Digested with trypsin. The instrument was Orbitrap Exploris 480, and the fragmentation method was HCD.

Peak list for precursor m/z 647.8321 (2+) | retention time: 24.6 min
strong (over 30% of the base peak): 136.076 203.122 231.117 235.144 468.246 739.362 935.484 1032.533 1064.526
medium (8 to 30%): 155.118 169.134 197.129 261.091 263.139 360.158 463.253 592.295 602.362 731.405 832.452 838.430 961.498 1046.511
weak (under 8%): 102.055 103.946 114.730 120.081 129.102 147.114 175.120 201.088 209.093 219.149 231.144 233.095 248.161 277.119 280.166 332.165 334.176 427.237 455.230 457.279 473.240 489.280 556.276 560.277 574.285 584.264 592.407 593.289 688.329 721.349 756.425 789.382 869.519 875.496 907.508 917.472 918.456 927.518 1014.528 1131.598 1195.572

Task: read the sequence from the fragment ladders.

Precursor (2+) at m/z 647.8321: neutral mass 1293.650 Da.

y series, C-terminal end first, starting from the mass of water plus a proton (19.018):
y1 175.120: +156.102 = R
y? 489.280: +314.160 = a gap that may be K + W (this step gives no order)
y? 602.362: +113.082 = L/I
y? 731.405: +129.043 = E
y? 832.452: +101.047 = T
y? 961.498: +129.046 = E
y? 1032.533: +71.035 = A
y? 1131.598: +99.065 = V
Remainder from the last y ion to MH+: 163.06 = Y

We read the b series from the N-terminus, starting from a proton (1.007):
b2 263.139: +262.132 = a gap that may be V + Y (this step gives no order)
b3 334.176: +71.037 = A

Putting the steps together: YVAETEL<314.160>R. This is not a full sequence. Read L as L or I.

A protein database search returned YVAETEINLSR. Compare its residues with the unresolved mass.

The gap of 314.160 is NLS, calculated 314.159.
The peptide's calculated mass is 1293.656 Da.

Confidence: high
Fragment ions: [(175.120, "y1"), (489.280, "y4"), (602.362, "y5"), (731.405, "y6"), (832.452, "y7"), (961.498, "y8"), (1032.533, "y9"), (1131.598, "y10"), (263.139, "b2"), (334.176, "b3"), (1014.528, "y9-H2O"), (235.144, "a2"), (102.055, "immonium E"), (136.076, "immonium Y")]
Apparently also in the isolation window: VMEPVFESQTK, charge 2, m/z 647.83; its peaks: y1 147.114, b2 231.117, y2 248.161, b3 360.158, y4 463.253, y5 592.295, y6 739.362, y7 838.430, y8 935.484, y9 1064.526, y10 1195.572